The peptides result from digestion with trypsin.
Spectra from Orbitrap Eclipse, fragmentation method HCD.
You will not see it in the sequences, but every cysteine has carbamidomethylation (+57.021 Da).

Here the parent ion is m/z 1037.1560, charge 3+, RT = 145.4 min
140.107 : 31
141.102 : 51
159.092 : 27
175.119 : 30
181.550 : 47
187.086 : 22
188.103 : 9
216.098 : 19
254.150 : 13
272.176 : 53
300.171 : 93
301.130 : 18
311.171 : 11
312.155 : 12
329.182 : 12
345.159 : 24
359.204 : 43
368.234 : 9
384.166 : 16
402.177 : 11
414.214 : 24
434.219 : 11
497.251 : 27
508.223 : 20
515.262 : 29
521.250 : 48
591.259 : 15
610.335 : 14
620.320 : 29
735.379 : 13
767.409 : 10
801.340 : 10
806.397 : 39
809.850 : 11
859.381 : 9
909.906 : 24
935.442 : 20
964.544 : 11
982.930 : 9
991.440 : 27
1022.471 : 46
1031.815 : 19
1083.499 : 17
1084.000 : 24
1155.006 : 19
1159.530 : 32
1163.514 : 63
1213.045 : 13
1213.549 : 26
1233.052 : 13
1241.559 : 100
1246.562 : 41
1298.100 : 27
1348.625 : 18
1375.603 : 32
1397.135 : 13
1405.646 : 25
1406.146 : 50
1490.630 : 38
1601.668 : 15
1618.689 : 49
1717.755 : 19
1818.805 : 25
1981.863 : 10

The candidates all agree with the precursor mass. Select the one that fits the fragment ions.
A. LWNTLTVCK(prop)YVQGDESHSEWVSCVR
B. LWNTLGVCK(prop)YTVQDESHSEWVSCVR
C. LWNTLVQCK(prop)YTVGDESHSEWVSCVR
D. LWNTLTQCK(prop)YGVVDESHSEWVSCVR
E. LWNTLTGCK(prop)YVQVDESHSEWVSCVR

Which one? B, LWNTLGVCK(prop)YTVQDESHSEWVSCVR. For the b and y ions, the match counts are 18 for A, 29 for B, 18 for C, 18 for D and 20 for E.

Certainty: 90%
Assignments:
ion	m/z
y1	175.119
y3	434.219
y4	521.250
y5	620.320
y6	806.397
y7	935.442
y8	1022.471
y9	1159.530
y10	1246.562
y11	1375.603
y12	1490.630
y13	1618.689
y13++	809.850
y14	1717.755
y14++	859.381
y15	1818.805
y15++	909.906
y16	1981.863
y16++	991.440
y17++	1083.499
y18++	1163.514
y19++	1213.045
y20++	1241.559
y21++	1298.100
y22++	1348.625
y23++	1405.646
b2	300.171
b3	414.214
b4	515.262
y13-NH3	1601.668
y13-NH3++	801.340
y16-NH3++	982.930
y18-NH3++	1155.006
y20-NH3++	1233.052
y23-NH3++	1397.135
b4-H2O	497.251
b5-H2O	610.335
b7-NH3	767.409
a2	272.176
internal NT-CO	188.103
internal NT	216.098
internal WN	301.130
internal NTL-H2O	311.171
internal NTL	329.182
internal CK(prop)	345.159
internal WNT-H2O	384.166
internal WNT	402.177
internal CK(prop)Y	508.223
Imm-W	159.092
y17++ M+1	1084.000
y19++ M+1	1213.549
y23++ M+1	1406.146